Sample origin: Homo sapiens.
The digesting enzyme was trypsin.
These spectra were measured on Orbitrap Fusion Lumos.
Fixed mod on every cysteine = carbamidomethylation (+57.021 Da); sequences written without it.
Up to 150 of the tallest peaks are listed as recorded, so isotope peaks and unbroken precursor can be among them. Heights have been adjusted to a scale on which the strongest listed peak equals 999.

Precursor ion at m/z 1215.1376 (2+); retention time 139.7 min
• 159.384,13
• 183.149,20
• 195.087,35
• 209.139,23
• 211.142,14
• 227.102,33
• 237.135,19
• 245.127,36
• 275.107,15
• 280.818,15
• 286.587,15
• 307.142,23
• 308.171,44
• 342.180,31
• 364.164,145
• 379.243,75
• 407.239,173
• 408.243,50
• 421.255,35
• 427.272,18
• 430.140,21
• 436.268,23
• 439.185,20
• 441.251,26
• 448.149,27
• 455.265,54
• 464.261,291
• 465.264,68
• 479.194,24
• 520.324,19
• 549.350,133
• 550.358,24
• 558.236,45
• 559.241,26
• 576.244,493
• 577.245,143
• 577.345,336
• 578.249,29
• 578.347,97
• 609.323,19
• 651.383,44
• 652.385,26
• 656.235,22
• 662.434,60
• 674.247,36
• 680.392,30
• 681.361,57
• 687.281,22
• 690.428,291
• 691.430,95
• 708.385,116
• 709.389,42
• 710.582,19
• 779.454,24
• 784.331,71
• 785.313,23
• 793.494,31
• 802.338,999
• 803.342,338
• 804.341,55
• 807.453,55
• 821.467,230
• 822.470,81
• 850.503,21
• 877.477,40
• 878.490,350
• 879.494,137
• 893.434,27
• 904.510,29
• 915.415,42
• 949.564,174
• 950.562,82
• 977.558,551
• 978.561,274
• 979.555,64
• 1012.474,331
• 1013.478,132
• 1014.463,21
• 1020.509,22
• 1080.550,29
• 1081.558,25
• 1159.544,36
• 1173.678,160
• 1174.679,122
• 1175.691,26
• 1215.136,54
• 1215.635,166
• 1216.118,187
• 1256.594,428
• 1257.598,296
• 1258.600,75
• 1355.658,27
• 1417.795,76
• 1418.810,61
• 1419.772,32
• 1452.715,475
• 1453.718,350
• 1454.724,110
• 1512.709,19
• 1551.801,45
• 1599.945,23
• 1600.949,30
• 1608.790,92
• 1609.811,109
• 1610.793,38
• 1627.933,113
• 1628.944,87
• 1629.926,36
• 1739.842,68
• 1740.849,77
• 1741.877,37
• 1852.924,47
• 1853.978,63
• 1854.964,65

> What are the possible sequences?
{"AVVHGILMGVPVPFPIPEPDGCK": "very high"}

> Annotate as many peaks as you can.
802.338 is y7, 977.558 is b10, 576.244 is y5, 1452.715 is y13, 1256.594 is y11, 1453.718 is y13 M+1, 878.490 is b9, 803.342 is y7 M+1, 577.345 is b6, 1012.474 is y9, 1257.598 is y11 M+1, 690.428 is b7, 464.261 is b5, 978.561 is b10 M+1, 821.467 is b8, 949.564 is a10, 407.239 is b4, 1173.678 is b12, 364.164 is y3, 577.245 is y5 M+1, 879.494 is b9 M+1, 549.350 is a6, 1013.478 is y9 M+1, 1174.679 is b12 M+1, 1627.933 is b16, 1454.724 is y13 M+2, 578.347 is b6 M+1, 691.430 is b7 M+1, 1628.944 is b16 M+1, 950.562 is a10 M+1, 822.470 is b8 M+1, 1740.849 is y16 M+1, 1417.795 is b14, 1258.600 is y11 M+2, 379.243 is a4, 784.331 is y7-18, 1739.842 is y16, 465.264 is b5 M+1, 1418.810 is b14 M+1, 662.434 is a7, 681.361 is PFPIPE internal, 804.341 is y7 M+2, 455.265 is PFPI internal, 1215.136 is precursor^2+, 408.243 is b4 M+1, 1852.924 is y17, 558.236 is y5-18, 651.383 is PVPFPI internal, 308.171 is HGI internal, 915.415 is y8, 245.127 is PF internal, 1159.544 is y10, 421.255 is HGIL internal, 195.087 is HG internal, 227.102 is PE internal, 342.180 is PFP internal, 1600.949 is a16 M+1, 1080.550 is y20^2+, 578.249 is y5 M+2, 1355.658 is y12, 1175.691 is b12 M+2, 559.241 is y5-18 M+1, 652.385 is PVPFPI internal M+1, 441.251 is PVPF internal, 550.358 is a6 M+1, 479.194 is y4, 209.139 is VH-28 internal, 307.142 is y2, 785.313 is y7-17, 1599.945 is a16, 436.268 is a5, 656.235 is PEPDGC internal, 687.281 is y6-18, 430.140 is PDGC internal, 183.149 is PI-28 internal, 237.135 is VH internal, 211.142 is PI internal

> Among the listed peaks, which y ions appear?
y2, y3, y4, y5, y7, y8, y9, y10, y11, y12, y13, y16, y17 and y20.

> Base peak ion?
The peak at m/z 802.338 is y7: the last 7 residues (PEPDGCK), charge 1+.

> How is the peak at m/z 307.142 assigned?
The peak at m/z 307.142 is assigned to y2, which represents the last 2 residues (CK), charge 1+.

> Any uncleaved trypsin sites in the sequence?
None were missed.